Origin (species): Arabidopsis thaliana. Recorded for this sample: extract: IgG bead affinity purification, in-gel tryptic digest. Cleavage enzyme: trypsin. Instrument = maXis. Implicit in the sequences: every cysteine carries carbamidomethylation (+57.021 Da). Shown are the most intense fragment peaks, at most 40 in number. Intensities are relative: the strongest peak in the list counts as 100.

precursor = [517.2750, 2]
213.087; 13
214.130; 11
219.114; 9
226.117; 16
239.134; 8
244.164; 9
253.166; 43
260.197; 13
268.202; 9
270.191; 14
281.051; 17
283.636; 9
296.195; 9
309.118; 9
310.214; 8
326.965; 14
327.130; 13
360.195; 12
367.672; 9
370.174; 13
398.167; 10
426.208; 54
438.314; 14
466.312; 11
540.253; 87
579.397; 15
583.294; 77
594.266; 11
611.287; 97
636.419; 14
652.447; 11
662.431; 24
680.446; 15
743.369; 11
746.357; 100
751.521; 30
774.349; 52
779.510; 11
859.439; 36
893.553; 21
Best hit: GRPDNAYLK (98%)
Mods: none | Formula: C45H72N14O14 | Calculated monoisotopic mass: 1032.5352 Da | Backbone bonds with an ion: 5 of 8 | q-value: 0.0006 | Precursor neutral mass: 1032.535 Da | Specificity: one end was not made by the enzyme | Stretches of unproven order: G1-R2, P3-D4, L8-K9
Peak labels:
214.13 → b2
239.13 → y4-NH3++
260.20 → y2
327.13 → internal PDN
398.17 → internal PDNA
426.21 → b4
540.25 → b5
583.29 → a6
594.27 → b6-NH3
611.29 → b6
746.36 → a7
774.35 → b7